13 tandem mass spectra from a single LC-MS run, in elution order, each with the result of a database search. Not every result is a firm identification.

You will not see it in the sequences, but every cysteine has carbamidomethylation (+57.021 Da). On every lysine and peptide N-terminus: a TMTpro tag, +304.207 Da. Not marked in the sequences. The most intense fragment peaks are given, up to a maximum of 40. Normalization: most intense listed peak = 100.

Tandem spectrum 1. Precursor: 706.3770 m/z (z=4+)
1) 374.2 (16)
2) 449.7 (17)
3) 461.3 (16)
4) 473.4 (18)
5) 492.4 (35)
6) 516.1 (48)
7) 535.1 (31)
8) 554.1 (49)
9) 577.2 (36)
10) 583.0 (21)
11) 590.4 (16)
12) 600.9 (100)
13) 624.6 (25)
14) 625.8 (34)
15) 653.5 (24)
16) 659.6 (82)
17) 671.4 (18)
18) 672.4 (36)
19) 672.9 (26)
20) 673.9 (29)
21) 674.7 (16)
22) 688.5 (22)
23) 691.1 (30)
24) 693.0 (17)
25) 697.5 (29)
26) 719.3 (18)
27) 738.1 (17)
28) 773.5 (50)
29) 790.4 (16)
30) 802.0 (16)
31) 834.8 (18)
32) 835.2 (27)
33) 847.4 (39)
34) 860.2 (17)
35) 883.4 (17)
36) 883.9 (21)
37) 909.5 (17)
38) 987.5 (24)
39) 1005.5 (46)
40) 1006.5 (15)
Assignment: GKPVEQVAGAGGSAGTGAEESAGAR
Conf.: 99%
Alternatives: none in contention
Precursor error: -0.9 ppm
Explained intensity: 31%
Source protein: Putative two-component system response regulator (KY5_2103c, A0A291Q5W1)
Residues: 8-32
Taxon: Streptomyces formicae
Order not shown by the fragments: G1-Q6, A8-G9, G12-A14, G15-T16, A22-R25
Peak assignments: 374.2 -> y4 | 461.3 -> y5 | 590.4 -> y6 | 719.3 -> y7 | 790.4 -> y8 | 847.4 -> y9 | 1005.5 -> y11 | 624.6 -> b6++ | 673.9 -> b7++ | 738.1 -> b9++ | 773.5 -> b10++ | 802.0 -> b11++ | 909.5 -> b14++ | 987.5 -> y11-H2O | 1006.5 -> y11 isotope

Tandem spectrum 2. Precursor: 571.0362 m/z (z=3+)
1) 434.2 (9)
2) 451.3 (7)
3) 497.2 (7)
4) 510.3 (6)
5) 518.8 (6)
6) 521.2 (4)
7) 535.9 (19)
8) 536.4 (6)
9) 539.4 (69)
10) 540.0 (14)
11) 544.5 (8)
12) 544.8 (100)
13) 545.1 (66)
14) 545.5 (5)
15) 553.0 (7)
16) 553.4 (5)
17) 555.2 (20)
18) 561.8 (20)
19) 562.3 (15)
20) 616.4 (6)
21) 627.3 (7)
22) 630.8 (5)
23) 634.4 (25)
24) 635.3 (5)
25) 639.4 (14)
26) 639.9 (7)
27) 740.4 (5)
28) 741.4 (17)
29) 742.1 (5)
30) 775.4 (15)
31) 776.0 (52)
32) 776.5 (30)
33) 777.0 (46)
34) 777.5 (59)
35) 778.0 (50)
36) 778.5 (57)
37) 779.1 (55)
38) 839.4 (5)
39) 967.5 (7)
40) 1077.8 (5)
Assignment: ESLPPKK
Conf.: 90%
Alternatives: none in contention
Precursor error: +0.4 ppm
Explained intensity: 17%
Source protein: Acetyl-coenzyme A carboxyl transferase alpha chain (KY5_5062c, A0A291QE44)
Residues: 512-518
Taxon: Streptomyces formicae
Order not shown by the fragments: P4-K6
Peak assignments: 451.3 -> y1 | 1077.8 -> y4 | 539.4 -> y4++ | 639.4 -> y6++ | 434.2 -> b1 | 521.2 -> b2 | 634.4 -> b3 | 616.4 -> b3-H2O | 635.3 -> b3 isotope

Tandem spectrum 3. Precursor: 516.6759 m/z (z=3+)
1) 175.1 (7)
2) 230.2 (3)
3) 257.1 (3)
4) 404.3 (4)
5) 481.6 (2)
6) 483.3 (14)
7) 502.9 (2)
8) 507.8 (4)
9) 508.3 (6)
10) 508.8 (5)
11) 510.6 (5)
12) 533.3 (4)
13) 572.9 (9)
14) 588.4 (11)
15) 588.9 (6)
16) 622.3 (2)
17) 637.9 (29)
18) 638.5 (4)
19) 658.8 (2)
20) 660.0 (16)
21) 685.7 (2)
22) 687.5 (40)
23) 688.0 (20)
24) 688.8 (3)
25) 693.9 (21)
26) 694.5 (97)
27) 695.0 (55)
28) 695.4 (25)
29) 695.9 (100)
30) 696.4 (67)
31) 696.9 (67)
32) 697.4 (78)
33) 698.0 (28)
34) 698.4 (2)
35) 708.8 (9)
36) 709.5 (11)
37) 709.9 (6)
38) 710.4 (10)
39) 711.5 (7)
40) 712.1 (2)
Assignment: VEKPLVVR
Conf.: 90%
Alternatives: none in contention
Precursor error: +0.2 ppm
Explained intensity: 16%
Source protein: Succinate--CoA ligase [ADP-forming] subunit beta (sucC, A0A291QEH8)
Residues: 344-351
Taxon: Streptomyces formicae
Order not shown by the fragments: P4-L5
Peak assignments: 175.1 -> y1 | 508.3 -> y6++ | 572.9 -> y7++ | 404.3 -> b1 | 533.3 -> b2 | 483.3 -> b3++ | 588.4 -> b5++ | 637.9 -> b6++ | 687.5 -> b7++ | 257.1 -> y2-NH3

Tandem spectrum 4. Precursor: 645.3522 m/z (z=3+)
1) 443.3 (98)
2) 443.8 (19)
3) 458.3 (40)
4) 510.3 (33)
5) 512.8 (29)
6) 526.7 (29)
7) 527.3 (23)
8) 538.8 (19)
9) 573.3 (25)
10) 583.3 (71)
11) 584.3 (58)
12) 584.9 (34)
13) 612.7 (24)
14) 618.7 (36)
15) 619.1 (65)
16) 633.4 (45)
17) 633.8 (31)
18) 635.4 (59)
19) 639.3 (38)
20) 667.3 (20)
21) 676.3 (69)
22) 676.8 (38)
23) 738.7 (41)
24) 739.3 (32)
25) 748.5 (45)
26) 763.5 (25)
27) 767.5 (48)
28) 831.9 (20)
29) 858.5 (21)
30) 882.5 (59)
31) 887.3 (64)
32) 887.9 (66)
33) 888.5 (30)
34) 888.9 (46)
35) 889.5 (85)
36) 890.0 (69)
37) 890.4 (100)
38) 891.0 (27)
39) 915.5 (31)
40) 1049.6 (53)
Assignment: TTQLWDVSSPSRPR
Conf.: 90%
Alternatives: none in contention
Precursor error: +0.3 ppm
Explained intensity: 18%
Source protein: High-affnity carbon uptake protein Hat/HatR (KY5_4304c, A0A291QCH2)
Residues: 1102-1115
Taxon: Streptomyces formicae
Order not shown by the fragments: T1-Q3, W5-D6, V7-S8, S9-R12, P13-R14
Peak assignments: 443.3 -> y8++ | 635.4 -> b3 | 748.5 -> b4 | 1049.6 -> b6 | 618.7 -> b8++ | 831.9 -> b12++

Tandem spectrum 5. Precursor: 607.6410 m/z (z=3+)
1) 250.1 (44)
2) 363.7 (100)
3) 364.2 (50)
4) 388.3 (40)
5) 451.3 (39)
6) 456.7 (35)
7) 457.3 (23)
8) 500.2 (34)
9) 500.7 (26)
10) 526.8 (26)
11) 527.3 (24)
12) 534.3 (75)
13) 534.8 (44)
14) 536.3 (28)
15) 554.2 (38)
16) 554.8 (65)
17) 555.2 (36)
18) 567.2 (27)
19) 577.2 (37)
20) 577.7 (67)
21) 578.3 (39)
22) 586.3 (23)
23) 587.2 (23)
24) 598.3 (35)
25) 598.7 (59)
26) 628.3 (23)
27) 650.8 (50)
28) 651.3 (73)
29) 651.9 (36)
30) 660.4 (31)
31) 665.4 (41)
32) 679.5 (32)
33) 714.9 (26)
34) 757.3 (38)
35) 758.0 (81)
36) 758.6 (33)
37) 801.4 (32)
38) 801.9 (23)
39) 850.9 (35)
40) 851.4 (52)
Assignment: ASGEAGSGDDPVWIR
Conf.: 60%
Alternatives: something unlisted, 40%
Peak assignments: 587.2 -> y11++ | 651.3 -> y12++ | 457.3 -> y3-NH3 | 567.2 -> b10-H2O++

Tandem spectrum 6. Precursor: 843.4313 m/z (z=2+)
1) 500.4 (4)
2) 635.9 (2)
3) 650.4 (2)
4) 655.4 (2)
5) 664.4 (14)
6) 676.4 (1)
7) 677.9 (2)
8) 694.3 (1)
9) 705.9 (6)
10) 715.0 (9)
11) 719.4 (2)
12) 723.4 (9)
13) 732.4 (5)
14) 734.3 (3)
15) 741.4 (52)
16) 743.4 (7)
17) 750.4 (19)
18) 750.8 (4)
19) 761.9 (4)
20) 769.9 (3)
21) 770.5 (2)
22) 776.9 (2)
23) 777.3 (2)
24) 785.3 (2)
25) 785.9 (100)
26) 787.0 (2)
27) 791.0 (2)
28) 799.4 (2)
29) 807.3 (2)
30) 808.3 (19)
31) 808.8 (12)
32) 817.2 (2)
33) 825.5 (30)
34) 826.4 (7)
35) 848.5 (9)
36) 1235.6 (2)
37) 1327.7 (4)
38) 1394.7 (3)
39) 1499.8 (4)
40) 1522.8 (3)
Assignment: GELDEPGPEVTAAP
Conf.: 90%
Alternatives: none in contention
Precursor error: +0.0 ppm
Explained intensity: 22%
Source protein: PASTA domain-containing protein (KY5_4701c, A0A291QDE2)
Residues: 103-116
Taxon: Streptomyces formicae
Order not shown by the fragments: G1-D4, G7-V10, T11-A12, A13-P14
Peak assignments: 741.4 -> y8 | 719.4 -> b4 | 848.5 -> b5 | 1327.7 -> b10 | 1499.8 -> b12 | 723.4 -> y8-H2O

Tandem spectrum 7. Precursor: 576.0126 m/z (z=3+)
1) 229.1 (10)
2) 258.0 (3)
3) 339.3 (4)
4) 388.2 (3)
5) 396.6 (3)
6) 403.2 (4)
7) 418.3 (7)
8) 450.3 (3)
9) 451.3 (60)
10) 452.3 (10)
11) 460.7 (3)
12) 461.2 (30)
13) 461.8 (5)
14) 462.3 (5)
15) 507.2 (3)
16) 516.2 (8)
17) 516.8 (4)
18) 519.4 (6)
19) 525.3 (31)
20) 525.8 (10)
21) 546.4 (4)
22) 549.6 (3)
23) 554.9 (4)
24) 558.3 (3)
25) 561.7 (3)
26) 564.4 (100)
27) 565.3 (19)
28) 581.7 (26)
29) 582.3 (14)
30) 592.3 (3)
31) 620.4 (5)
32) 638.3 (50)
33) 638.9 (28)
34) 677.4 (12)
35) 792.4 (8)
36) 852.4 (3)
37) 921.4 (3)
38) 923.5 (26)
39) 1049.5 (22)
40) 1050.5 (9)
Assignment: LTTGDEQIIK
Conf.: 99%
Alternatives: none in contention
Precursor error: -0.6 ppm
Explained intensity: 74%
Source protein: ATP-dependent zinc metalloprotease FtsH (ftsH, A0ABY3WJ13)
Residues: 56-65
Taxon: Streptomyces formicae
Order not shown by the fragments: G4-D5, Q7-I8
Peak assignments: 451.3 -> y1 | 564.4 -> y2 | 403.2 -> y4++ | 418.3 -> b1 | 519.4 -> b2 | 620.4 -> b3 | 792.4 -> b5 | 396.6 -> b5++ | 921.4 -> b6 | 461.2 -> b6++ | 581.7 -> b8++ | 638.3 -> b9++ | 546.4 -> y2-H2O | 592.3 -> a3 | 516.2 -> b7-H2O++ or y6-H2O++ | 525.3 -> y6++ or b7++ | 677.4 -> y3 or b4 | 1049.5 -> b7 or y6 | 452.3 -> y1 isotope | 565.3 -> y2 isotope

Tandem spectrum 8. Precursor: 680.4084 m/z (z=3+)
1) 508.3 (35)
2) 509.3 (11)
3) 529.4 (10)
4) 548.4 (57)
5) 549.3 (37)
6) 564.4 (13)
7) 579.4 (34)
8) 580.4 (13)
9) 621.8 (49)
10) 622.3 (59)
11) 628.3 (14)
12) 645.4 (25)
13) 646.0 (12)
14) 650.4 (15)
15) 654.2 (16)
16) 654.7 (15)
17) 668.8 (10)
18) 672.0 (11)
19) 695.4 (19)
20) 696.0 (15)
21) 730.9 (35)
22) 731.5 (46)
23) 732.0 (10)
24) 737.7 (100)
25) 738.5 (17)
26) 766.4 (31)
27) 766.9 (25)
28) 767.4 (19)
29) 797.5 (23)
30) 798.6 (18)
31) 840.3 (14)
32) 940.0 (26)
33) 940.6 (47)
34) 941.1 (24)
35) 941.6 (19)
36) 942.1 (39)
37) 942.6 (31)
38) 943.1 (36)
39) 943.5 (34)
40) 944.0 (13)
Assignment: KTAFADFAAGK
Conf.: 99%
Alternatives: none in contention
Precursor error: +0.0 ppm
Explained intensity: 36%
Source protein: Putative secreted solute-binding protein (KY5_6176, A0A291QI87)
Residues: 255-265
Taxon: Streptomyces formicae
Order not shown by the fragments: T2-A5, G10-K11
Peak assignments: 508.3 -> y2 | 579.4 -> y3 | 650.4 -> y4 | 797.5 -> y5 | 737.7 -> b1 | 564.4 -> b5++ | 622.3 -> b6++ | 695.4 -> b7++ | 730.9 -> b8++ | 766.4 -> b9++ | 509.3 -> y2 isotope | 580.4 -> y3 isotope

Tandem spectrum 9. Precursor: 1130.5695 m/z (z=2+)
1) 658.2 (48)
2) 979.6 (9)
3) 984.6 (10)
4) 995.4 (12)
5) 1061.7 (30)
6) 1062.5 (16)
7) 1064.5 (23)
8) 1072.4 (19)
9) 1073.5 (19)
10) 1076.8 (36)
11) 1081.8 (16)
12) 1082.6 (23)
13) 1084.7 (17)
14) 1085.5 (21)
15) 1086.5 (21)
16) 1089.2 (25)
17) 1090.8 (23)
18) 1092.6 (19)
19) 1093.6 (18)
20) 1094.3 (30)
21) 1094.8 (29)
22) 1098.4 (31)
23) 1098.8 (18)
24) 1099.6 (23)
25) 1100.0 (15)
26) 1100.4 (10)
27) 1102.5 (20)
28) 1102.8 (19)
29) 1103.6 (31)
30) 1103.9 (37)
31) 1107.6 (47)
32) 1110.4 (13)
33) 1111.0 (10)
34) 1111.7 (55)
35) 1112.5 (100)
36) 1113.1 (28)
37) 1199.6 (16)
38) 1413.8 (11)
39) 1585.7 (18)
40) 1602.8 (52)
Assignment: ALADGDVDLAEIDPAEADR
Conf.: 90%
Alternatives: none in contention
Precursor error: +2.4 ppm
Explained intensity: 21%
Source protein: Oligopeptide ABC transporter, periplasmic oligopeptide-binding protein OppA (KY5_5209, A0A291QFD3)
Residues: 265-283
Taxon: Streptomyces formicae
Order not shown by the fragments: A1-D4, G5-D6, V7-D8, A10-D13, P14-R19
Peak assignments: 658.2 -> y6 | 1086.5 -> y10 | 1199.6 -> y11 | 1413.8 -> y13 | 1585.7 -> y15 | 1061.7 -> b8 | 1602.8 -> b13 | 1062.5 -> b8 isotope

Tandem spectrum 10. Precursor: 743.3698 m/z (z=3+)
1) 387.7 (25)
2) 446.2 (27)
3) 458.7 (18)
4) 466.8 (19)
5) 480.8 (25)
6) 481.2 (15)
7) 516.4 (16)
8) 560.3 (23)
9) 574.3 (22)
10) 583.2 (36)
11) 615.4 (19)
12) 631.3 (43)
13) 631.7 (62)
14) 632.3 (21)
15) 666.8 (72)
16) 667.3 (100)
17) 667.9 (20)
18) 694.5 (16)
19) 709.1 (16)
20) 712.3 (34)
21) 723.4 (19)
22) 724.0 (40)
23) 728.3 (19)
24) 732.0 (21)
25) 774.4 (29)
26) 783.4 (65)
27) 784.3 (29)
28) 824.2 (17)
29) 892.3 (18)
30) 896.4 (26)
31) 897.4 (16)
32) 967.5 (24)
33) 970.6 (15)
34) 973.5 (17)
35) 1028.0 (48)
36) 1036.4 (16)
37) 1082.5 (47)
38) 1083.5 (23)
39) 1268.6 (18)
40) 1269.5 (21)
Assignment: HFGQWWDALAEHGVDR
Conf.: 99%
Alternatives: none in contention
Precursor error: -0.4 ppm
Explained intensity: 57%
Source protein: Xaa-Pro dipeptidyl-peptidase C-terminal domain-containing protein (KY5_7108, A0A291QKT7)
Residues: 326-341
Taxon: Streptomyces formicae
Order not shown by the fragments: H1-Q4, G13-R16
Peak assignments: 446.2 -> y4 | 583.2 -> y5 | 712.3 -> y6 | 783.4 -> y7 | 896.4 -> y8 | 967.5 -> y9 | 1082.5 -> y10 | 1268.6 -> y11 | 728.3 -> y12++ | 774.4 -> b4 | 387.7 -> b4++ | 480.8 -> b5++ | 574.3 -> b6++ | 631.7 -> b7++ | 667.3 -> b8++ | 723.4 -> b9++ | 892.3 -> b12++ | 784.3 -> y7 isotope | 897.4 -> y8 isotope | 1083.5 -> y10 isotope

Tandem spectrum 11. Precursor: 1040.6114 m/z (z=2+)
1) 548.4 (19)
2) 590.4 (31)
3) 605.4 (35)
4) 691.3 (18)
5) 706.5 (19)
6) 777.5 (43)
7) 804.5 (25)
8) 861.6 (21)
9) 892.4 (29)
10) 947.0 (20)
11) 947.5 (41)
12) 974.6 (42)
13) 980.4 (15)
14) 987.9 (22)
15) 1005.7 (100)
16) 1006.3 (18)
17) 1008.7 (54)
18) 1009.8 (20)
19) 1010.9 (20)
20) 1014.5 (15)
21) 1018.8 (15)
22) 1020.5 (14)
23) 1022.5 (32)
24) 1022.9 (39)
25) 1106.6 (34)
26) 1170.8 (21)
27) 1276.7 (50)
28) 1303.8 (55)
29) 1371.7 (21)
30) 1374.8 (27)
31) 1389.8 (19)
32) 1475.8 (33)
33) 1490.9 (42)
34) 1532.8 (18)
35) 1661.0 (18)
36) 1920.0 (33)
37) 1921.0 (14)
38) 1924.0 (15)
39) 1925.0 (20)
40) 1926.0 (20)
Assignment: DAVTLGLTLDATGPK
Conf.: 99%
Alternatives: none in contention
Precursor error: +0.5 ppm
Explained intensity: 61%
Source protein: Peptidase S8/S53 domain-containing protein (KY5_3092, A0A291Q8I4)
Residues: 544-558
Taxon: Streptomyces formicae
Order not shown by the fragments: A2-V3, P14-K15
Peak assignments: 548.4 -> y2 | 605.4 -> y3 | 706.5 -> y4 | 777.5 -> y5 | 892.4 -> y6 | 1005.7 -> y7 | 1106.6 -> y8 | 1276.7 -> y10 | 1389.8 -> y11 | 1490.9 -> y12 | 1661.0 -> y14 | 590.4 -> b3 | 691.3 -> b4 | 804.5 -> b5 | 861.6 -> b6 | 974.6 -> b7 | 1303.8 -> b10 | 1374.8 -> b11 | 1475.8 -> b12 | 1532.8 -> b13 | 1170.8 -> b9-H2O

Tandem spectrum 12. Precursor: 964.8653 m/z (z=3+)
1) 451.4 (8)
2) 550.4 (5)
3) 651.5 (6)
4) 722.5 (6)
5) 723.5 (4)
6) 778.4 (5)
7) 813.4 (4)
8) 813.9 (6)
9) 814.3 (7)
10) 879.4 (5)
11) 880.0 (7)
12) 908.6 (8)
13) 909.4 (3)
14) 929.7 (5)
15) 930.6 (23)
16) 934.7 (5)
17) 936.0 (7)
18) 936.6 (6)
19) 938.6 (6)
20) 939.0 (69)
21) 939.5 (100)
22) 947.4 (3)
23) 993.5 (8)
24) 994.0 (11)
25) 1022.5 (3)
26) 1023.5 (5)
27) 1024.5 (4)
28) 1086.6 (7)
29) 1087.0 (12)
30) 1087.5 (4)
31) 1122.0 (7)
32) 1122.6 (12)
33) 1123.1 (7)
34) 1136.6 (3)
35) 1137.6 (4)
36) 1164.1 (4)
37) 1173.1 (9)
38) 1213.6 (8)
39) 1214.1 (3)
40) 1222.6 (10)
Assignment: RQPVAENGDIVAAMLDGEATVK
Conf.: 90%
Alternatives: none in contention
Precursor error: +2.4 ppm
Explained intensity: 13%
Source protein: LexA repressor (lexA, A0ABY3WJ14)
Residues: 202-223
Taxon: Streptomyces formicae
Order not shown by the fragments: R1-A13, G17-E18, T20-V21
Peak assignments: 451.4 -> y1 | 651.5 -> y3 | 722.5 -> y4 | 908.6 -> y6 | 1023.5 -> y7 | 1136.6 -> y8 | 813.4 -> b13++ | 993.5 -> b16++ | 723.5 -> y4 isotope | 1024.5 -> y7 isotope

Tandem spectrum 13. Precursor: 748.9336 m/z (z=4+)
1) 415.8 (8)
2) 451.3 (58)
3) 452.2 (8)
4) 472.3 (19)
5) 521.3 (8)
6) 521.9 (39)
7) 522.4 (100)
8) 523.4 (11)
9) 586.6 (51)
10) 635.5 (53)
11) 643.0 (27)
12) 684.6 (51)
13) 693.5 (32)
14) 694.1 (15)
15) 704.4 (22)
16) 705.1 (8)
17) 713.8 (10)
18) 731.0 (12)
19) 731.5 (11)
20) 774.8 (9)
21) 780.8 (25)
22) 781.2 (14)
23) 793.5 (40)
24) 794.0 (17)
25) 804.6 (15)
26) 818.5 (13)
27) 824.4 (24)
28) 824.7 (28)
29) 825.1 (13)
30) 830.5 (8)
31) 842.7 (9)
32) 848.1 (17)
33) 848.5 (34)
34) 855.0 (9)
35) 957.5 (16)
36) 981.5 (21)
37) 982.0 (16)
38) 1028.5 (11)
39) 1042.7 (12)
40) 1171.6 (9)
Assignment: ILEVALVELTEACDTPLSVIAK
Conf.: 90%
Alternatives: none in contention
Precursor error: -0.3 ppm
Explained intensity: 50%
Source protein: Transcriptional regulator XdhR, TetR family (KY5_0468, A0A291Q1X3)
Residues: 20-41
Taxon: Streptomyces formicae
Order not shown by the fragments: I1-A5, L6-V7, E11-A12, C13-T15, P16-V19
Peak assignments: 451.3 -> y1 | 522.4 -> y2 | 635.5 -> y3 | 704.4 -> y10++ | 855.0 -> y13++ | 830.5 -> b5 | 1042.7 -> b7 | 1171.6 -> b8 | 586.6 -> b8++ | 693.5 -> b10++ | 793.5 -> b12++ | 981.5 -> b15++ | 804.6 -> y12++ or y5-NH3 | 452.2 -> y1 isotope | 523.4 -> y2 isotope

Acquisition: Organism: Streptomyces formicae. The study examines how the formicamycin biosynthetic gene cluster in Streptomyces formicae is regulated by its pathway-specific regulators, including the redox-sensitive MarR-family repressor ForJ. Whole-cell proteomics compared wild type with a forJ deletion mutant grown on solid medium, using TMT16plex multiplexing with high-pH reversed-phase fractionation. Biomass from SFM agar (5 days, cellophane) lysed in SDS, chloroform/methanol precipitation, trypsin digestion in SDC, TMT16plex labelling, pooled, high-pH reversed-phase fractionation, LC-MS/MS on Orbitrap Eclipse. The sample was digested using trypsin. Mass spectrometer Orbitrap Eclipse, fragmentation CID. Fragment tolerance: 0.5 m/z.